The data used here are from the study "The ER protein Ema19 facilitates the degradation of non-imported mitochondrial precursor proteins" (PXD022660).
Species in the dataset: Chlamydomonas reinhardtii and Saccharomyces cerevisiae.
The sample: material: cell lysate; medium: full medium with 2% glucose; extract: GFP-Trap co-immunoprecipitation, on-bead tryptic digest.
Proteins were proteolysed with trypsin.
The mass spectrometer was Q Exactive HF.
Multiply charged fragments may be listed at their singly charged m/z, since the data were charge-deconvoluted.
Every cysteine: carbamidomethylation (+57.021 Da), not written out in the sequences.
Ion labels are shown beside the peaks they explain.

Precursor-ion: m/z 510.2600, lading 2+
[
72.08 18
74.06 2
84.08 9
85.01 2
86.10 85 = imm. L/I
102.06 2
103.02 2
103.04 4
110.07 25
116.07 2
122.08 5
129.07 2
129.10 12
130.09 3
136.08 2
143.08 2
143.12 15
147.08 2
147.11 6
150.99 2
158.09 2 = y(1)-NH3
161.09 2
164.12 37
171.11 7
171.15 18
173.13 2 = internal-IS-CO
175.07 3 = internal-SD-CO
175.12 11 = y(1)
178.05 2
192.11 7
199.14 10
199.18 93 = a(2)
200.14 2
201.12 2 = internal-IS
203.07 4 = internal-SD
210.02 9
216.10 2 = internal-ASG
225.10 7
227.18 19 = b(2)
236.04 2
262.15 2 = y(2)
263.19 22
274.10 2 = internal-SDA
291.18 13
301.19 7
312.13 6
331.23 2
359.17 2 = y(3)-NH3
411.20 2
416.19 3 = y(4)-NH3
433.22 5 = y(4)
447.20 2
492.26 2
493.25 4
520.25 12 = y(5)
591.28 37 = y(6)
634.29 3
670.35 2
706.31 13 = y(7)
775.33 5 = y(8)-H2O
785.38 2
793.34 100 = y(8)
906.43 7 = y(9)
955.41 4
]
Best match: IISDASGNSR
P(correct): 0.99
Modified residues: none
Monoisotopic mass: 1018.5043 Da
Mass error: +1.1 ppm
Backbone bonds with an ion: 8 of 9
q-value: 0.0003
Source protein: Prolyl 3,4-dihydroxylase TPA1 (TPA1, P40032)
Observed mass: 1018.505 Da
Order taken from the database: G7-N8